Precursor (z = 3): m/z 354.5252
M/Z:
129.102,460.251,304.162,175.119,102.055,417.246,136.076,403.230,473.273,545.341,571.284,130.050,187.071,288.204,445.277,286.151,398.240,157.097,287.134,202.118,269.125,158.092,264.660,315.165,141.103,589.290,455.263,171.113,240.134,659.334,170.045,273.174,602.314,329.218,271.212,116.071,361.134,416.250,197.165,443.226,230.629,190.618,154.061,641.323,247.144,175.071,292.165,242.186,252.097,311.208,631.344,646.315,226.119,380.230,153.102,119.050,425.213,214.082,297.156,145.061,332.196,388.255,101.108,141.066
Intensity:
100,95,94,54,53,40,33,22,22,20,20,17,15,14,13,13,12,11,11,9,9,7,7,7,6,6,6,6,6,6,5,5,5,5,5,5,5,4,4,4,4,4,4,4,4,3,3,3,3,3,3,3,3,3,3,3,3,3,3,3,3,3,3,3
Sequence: KISSGEGVER 99%
Elemental formula: C43H76N14O17 | Calculated mass: 1060.5513 Da | Protein: Large ribosomal subunit protein bL19 (rplS, Q2SXZ8) | Location: 67-76 | Protein's organism: Burkholderia thailandensis
Assignments:
y1 +R: 175.119
y2 +E: 304.162
y3 +V: 403.230
y3++: 202.118
y4 +G: 460.251
y4++: 230.629
y5 +E: 589.290
y6 +G: 646.315
b2 +KI: 242.186
b3 +S: 329.218
b4 +S: 416.250
b5 +G: 473.273
b6 +E: 602.314
b7 +G: 659.334
y1-NH3: 158.092
y2-H2O: 286.151
y2-NH3: 287.134
y4-NH3: 443.226
y5-H2O: 571.284
b3-H2O: 311.208
b4-H2O: 398.240
b5-H2O: 455.263
b7-H2O: 641.323
a1: 101.108
a4: 388.255
a5: 445.277
a7: 631.344
internal GV-CO: 129.102
internal SG: 145.061
internal GV: 157.097
internal SS: 175.071
internal GE: 187.071
internal SSGE: 361.134
immonium E: 102.055

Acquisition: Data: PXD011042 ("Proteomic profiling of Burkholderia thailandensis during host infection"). Species listed for the study: Homo sapiens and Burkholderia thailandensis. Recorded for this sample: extract: total lysate (input); fraction: gel band 10. Digestion of the proteins employed trypsin. What were the spectra measured on? Q Exactive.